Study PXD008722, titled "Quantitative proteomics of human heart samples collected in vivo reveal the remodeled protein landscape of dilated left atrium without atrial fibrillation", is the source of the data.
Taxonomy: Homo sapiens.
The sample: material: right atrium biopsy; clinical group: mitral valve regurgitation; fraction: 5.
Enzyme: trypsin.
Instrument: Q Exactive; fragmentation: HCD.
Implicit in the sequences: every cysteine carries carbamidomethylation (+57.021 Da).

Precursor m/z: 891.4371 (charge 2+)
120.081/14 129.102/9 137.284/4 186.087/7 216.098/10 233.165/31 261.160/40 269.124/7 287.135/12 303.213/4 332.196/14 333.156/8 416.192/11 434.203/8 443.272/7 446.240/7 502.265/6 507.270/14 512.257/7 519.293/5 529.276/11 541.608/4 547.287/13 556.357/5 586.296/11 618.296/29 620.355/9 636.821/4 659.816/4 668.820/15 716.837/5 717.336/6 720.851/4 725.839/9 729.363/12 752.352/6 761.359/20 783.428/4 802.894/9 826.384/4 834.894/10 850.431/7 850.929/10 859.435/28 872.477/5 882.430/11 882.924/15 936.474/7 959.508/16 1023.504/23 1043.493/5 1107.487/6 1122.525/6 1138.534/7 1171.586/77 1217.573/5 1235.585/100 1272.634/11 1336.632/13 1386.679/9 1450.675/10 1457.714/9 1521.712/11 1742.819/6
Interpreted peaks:
  120.081 imm(F)
  129.102 y1-18
  186.087 internal AN
  216.098 internal NT
  233.165 a2
  261.160 b2
  269.124 internal ANT-18
  287.135 internal ANT
  303.213 y2
  332.196 b3
  333.156 internal FAN
  434.203 internal FANT
  443.272 y4-64
  446.240 b4
  507.270 y4
  512.257 y9^2+
  519.293 a5
  529.276 b5-18
  547.287 b5
  556.357 y5-64
  586.296 y11-64^2+
  618.296 y11^2+
  620.355 y5
  636.821 y12-64^2+
  659.816 y12-18^2+
  668.820 y12^2+
  716.837 y13-18^2+
  717.336 y13-18^2+ isotope
  725.839 y13^2+
  729.363 y14-64^2+
  752.352 y14-18^2+
  761.359 y14^2+
  802.894 y15-64^2+
  826.384 y15-17^2+
  834.894 y15^2+
  859.435 precursor-64^2+
  872.477 y8-64
  882.430 precursor-18^2+
  882.924 precursor-17^2+
  936.474 y8
  959.508 y9-64
  1023.504 y9
  1138.534 y10
  1171.586 y11-64
  1217.573 y11-18
  1235.585 y11
  1272.634 y12-64
  1336.632 y12
  1386.679 y13-64
  1450.675 y13
  1457.714 y14-64
  1521.712 y14
Match: IFANTPDSGCVLGM(+15.99)RK
Reliability: 99%
Modified residues: oxidation on M14
Matched intensity: 91%
Bonds covered: 11 of 15
From protein: ATP-dependent 6-phosphofructokinase, muscle type (PFKM, P08237)
Taxon: Homo sapiens
Neutral mass: 1780.860 Da